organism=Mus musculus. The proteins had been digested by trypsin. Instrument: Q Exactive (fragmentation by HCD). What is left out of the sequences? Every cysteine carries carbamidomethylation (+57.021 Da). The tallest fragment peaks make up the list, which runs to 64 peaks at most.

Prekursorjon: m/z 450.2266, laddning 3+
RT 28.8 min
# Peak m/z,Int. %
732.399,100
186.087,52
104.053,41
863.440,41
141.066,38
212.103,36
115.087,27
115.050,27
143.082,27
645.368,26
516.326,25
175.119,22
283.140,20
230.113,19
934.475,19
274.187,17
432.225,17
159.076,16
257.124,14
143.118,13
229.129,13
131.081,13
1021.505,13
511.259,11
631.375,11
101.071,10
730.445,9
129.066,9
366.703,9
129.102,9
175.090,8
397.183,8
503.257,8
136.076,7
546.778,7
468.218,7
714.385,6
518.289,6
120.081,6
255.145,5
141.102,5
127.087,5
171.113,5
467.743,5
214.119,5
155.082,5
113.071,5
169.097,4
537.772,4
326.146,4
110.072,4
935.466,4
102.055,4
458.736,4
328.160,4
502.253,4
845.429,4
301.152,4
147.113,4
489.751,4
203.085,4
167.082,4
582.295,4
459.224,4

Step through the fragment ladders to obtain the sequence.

The neutral mass of the precursor (m/z 450.2266, 3+) is 1347.658 Da.

y ions: C-terminus first, starting mass water plus a proton (19.018):
y1 175.119: +156.101 = R
y2 274.187: +99.068 = V
y 516.326: +242.139 = a gap that may be E + L/I, or K + N (this step gives no order)
y 645.368: +129.042 = E
y 732.399: +87.031 = S
y 863.440: +131.041 = M
y 934.475: +71.035 = A
y 1021.505: +87.030 = S
Last y ion to whole peptide (MH+): 327.16 = a gap of unknown composition

For the b series, read from the N-terminus and start from a proton (1.007):
b 115.050: +114.043 = a gap consistent with N, or G + G
b 186.087: +71.037 = A
b 257.124: +71.037 = A
b 328.160: +71.036 = A

That gives <114.043>AAASAMSE<242.139>VR; these steps do not settle the rest.

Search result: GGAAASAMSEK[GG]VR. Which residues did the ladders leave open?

GG accounts for the 114.043 gap (calc. 114.043).
K[GG] accounts for the 242.139 gap (calc. 242.138).
Whole peptide: calculated 1347.656 Da, measured 1347.658.

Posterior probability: 0.99
Peak labels:
y1: 175.12
y2: 274.19
y3: 516.33
y4: 645.37
y5: 732.40
y5^2+: 366.70
y6: 863.44
y6^2+: 432.23
y7: 934.48
y7^2+: 467.74
y8: 1021.51
y8^2+: 511.26
y9^2+: 546.78
y10^2+: 582.30
b2: 115.05
b3: 186.09
b4: 257.12
b5: 328.16
y5-H2O: 714.39
y6-H2O: 845.43
y7-H2O^2+: 458.74
y7-NH3^2+: 459.22
y8-H2O^2+: 502.25
y9-H2O^2+: 537.77
b6-H2O: 397.18
b7-H2O: 468.22
a4: 229.13
internal GA-CO: 101.07
internal AA-CO: 115.09
internal GA: 129.07
internal AS-CO: 131.08
internal AS-H2O: 141.07
internal AA: 143.08
internal AS: 159.08
internal AM-CO: 175.09
internal AM: 203.09
internal AAS-H2O: 212.10
internal AAA: 214.12
internal AAS: 230.11
internal AAAS: 301.15
imm. E: 102.06
imm. M: 104.05